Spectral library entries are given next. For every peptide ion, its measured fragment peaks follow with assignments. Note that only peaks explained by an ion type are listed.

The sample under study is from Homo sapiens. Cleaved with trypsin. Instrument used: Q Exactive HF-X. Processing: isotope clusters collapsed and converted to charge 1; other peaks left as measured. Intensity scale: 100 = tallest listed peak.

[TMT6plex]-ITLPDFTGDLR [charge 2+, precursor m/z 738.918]
120.081 21 Imm-F
175.119 27 y1
230.171 100 intact tag
288.203 70 y2
315.260 18 a1
343.254 22 b1
444.302 26 b2
557.386 13 b3
708.369 13 y6
769.466 10 b5
920.448 7 y8
1476.830 13 prec
Estimated confidence: 0.99